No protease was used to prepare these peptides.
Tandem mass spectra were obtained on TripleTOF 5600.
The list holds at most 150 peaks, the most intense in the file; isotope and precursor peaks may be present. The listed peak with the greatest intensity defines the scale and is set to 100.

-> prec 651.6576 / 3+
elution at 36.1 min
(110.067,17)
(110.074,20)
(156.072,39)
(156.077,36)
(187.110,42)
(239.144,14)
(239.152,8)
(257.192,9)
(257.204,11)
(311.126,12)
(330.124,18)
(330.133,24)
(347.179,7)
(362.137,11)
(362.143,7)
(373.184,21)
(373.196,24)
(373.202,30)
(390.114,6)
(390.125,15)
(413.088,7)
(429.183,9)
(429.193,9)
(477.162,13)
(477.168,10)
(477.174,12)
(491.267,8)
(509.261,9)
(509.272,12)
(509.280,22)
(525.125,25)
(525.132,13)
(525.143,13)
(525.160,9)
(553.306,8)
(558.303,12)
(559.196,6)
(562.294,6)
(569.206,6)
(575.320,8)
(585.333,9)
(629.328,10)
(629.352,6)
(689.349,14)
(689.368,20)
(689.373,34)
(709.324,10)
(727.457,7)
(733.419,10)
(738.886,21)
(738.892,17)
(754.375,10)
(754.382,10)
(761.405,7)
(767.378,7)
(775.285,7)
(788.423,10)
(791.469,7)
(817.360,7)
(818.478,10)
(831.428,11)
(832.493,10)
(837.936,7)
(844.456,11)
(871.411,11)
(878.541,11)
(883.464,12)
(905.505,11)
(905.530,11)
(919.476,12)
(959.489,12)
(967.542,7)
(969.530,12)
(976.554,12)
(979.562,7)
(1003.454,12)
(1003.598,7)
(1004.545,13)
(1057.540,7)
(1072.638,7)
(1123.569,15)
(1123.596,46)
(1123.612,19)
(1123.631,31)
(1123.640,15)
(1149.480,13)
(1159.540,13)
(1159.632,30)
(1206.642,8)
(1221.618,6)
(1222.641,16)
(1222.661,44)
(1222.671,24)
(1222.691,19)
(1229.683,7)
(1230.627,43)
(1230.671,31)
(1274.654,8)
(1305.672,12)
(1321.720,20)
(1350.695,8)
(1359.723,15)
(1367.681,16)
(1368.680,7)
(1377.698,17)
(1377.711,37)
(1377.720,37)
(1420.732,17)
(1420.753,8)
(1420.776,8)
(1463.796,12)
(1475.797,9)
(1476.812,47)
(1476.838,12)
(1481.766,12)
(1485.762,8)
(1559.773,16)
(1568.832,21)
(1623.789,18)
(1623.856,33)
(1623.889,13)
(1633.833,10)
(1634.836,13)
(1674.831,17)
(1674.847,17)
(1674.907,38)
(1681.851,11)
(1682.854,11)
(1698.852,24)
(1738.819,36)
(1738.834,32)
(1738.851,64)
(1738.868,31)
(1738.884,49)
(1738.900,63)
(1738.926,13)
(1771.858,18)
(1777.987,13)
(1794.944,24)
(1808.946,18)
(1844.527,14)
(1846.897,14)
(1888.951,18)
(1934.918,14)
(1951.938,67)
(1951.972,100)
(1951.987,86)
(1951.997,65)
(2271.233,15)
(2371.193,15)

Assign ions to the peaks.
110.07 → immonium H
156.08 → y1
187.11 → a2
330.13 → b3
362.14 → internal VDM(ox)
477.16 → b4
689.37 → y12^2
738.89 → y13^2
919.48 → y16^2
1072.64 → y9
1159.63 → y10
1230.67 → y11
1359.72 → y12-H2O
1377.72 → y12
1476.81 → y13
1623.86 → y14
1634.84 → b15-CH4SO
1681.85 → b15-NH3
1682.85 → b15-NH3 isotope
1698.85 → b15
1738.85 → y15

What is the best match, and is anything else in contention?
DVDM(ox)VFASFIRKASDVH
Reliability: 99%
Other contenders: none in contention

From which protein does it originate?
Pyruvate kinase PKM (PKM, P14618), residues 236 to 252.